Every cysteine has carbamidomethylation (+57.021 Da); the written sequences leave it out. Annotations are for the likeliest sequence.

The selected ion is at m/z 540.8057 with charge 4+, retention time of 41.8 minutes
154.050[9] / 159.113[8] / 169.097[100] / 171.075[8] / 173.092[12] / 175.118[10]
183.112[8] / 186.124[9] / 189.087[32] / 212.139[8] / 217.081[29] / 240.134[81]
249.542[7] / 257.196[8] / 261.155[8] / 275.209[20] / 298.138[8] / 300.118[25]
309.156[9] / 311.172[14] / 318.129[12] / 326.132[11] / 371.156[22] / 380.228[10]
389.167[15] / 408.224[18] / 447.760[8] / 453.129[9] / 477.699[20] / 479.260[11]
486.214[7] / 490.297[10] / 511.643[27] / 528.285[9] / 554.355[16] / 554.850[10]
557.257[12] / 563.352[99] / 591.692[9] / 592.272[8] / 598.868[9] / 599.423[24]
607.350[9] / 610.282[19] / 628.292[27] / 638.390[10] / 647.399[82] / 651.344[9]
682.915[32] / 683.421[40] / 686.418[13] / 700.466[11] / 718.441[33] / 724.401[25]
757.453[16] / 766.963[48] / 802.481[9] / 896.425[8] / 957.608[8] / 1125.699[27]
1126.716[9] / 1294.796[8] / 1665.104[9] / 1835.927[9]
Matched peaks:
- 169.10: int AP
- 173.09: int TA
- 189.09: a2
- 217.08: b2
- 240.13: int APA
- 257.20: y2-H2O
- 275.21: y2
- 298.14: int PAE
- 300.12: b3-H2O
- 311.17: int APAA
- 318.13: b3
- 371.16: b4-H2O
- 389.17: b4
- 408.22: int PAAPA
- 479.26: int PAAPAA
- 486.21: b5
- 511.64: y15+++
- 557.26: b6
- 563.35: y10++
- 598.87: y11++
- 599.42: y5
- 610.28: b7-H2O
- 628.29: b7
- 638.39: y12-H2O++
- 647.40: y12++
- 682.92: y13++
- 683.42: y13++ M+1
- 700.47: y6
- 718.44: y14++
- 766.96: y15++
- 802.48: y16++
- 957.61: y8
- 1125.70: y10
Potential peptides:
#1 SETAPAAPAAPAPAEKTPVKKK | 0.99
Mods: none | Molecular formula: C96H162N26O30 | Mass error: -0.6 ppm | Backbone bonds with an ion: 15 of 21 | Measured neutral mass: 2159.194 Da

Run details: Species listed for the study: Homo sapiens and Mus musculus. The peptides come from proteins digested with trypsin. Acquisition instrument: Q Exactive.